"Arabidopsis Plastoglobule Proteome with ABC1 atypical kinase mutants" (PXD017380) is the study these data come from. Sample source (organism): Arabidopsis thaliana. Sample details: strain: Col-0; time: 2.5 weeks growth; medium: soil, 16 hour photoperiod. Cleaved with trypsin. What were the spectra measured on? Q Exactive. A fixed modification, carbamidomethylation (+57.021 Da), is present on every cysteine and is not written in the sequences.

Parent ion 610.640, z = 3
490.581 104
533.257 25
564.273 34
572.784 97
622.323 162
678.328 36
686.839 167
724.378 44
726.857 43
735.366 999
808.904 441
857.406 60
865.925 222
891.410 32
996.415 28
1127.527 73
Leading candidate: VNFPEVPRGGENEVMR (0.90)
PTMs: none
Chemical formula: C78H124N24O25S
Explained intensity: 96%
Residues whose order the peaks leave open: P7-R8, G9-R16
Fragment ions:
y13+++	490.58
y10-NH3++	564.27
y10++	572.78
y11++	622.32
y12-NH3++	678.33
y12++	686.84
y13-NH3++	726.86
y13++	735.37
y14++	808.90
y15-NH3++	857.41
y15++	865.93
y8	891.41
y10-NH3	1127.53